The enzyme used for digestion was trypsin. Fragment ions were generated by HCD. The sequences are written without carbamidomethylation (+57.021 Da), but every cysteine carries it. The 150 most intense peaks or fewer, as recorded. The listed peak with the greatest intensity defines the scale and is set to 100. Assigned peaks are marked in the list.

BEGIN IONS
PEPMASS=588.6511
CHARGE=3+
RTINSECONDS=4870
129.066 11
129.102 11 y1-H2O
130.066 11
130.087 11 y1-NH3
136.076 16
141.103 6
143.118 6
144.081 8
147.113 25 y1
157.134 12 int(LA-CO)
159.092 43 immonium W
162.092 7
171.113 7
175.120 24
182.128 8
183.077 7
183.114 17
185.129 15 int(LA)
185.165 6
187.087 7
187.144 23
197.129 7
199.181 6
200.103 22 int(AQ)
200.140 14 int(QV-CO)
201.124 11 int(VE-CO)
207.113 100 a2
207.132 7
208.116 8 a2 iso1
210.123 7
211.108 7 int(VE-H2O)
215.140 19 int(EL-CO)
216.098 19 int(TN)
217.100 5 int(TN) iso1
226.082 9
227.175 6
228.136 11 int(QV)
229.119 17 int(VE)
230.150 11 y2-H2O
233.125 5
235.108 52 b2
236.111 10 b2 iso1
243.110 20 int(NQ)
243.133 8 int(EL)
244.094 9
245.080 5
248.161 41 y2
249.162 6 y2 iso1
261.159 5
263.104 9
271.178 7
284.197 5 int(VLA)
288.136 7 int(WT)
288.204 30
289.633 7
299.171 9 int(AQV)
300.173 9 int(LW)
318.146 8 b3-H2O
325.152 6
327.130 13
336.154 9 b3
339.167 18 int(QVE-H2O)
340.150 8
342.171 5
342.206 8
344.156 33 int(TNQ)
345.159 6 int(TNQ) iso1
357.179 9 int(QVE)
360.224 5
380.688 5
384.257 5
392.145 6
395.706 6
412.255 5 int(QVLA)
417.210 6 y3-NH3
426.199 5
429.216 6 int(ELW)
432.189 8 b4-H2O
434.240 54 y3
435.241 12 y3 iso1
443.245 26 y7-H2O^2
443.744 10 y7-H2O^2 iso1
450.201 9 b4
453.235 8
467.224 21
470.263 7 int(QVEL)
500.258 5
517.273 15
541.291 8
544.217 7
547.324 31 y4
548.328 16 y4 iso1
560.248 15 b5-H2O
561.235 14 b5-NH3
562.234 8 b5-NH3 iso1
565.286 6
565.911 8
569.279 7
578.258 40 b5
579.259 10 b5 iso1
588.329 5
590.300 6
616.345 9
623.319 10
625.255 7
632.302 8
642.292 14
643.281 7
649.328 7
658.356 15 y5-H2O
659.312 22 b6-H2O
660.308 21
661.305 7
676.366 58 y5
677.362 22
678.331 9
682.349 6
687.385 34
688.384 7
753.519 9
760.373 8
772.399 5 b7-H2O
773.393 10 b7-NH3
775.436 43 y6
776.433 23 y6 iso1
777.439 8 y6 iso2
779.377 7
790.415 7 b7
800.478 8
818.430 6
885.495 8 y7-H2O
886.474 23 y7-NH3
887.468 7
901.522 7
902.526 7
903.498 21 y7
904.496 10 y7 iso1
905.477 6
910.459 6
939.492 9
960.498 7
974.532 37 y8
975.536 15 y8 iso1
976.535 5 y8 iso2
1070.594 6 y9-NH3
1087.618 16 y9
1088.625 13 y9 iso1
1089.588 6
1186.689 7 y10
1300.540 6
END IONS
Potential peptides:
1. SFTNQVLAQVELWTK, secure
Theoretical neutral mass: 1762.9254 Da; Precursor error: +3.4 ppm; Explained intensity: 63%; Cleavages seen: 13 of 14; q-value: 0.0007; Peptide ends: one end was not made by the enzyme; Order not fixed by the main ion series: S1-F2